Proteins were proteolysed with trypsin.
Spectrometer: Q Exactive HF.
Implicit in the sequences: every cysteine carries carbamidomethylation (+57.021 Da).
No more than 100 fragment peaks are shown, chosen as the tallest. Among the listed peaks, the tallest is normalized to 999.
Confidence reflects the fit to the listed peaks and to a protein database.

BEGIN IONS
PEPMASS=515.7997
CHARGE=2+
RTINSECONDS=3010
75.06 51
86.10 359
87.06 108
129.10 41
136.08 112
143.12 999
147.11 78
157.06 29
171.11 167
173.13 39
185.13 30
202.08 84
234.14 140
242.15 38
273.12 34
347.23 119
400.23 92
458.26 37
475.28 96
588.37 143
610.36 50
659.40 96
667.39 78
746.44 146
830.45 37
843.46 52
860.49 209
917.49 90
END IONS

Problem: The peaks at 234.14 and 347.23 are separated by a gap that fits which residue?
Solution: Difference 113.09, in line with leucine or isoleucine (L/I) (residue mass 113.08).

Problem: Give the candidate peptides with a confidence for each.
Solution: GINSALQLSK
P(correct): 99%

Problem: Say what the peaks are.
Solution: 143.12 = a(2), 86.10 = Imm-L/I, 860.49 = y(8), 171.11 = b(2), 746.44 = y(7), 588.37 = y(5), 234.14 = y(2), 347.23 = y(3), 87.06 = Imm-N, 659.40 = y(6), 475.28 = y(4), 202.08 = int(NS), 147.11 = y(1), 843.46 = y(8)-17, 129.10 = y(1)-18, 242.15 = int(LQ), 458.26 = y(4)-17, 273.12 = int(NSA), 185.13 = int(AL)

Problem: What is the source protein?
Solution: Ribonucleoside-diphosphate reductase (nrdE2, A0A4Y3QIJ3, Microbacterium testaceum), residues 199 to 208; number of other genes with the same peptide: 5.

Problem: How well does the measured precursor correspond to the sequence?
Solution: The calculated m/z is 515.7982, so the error is +2.9 ppm.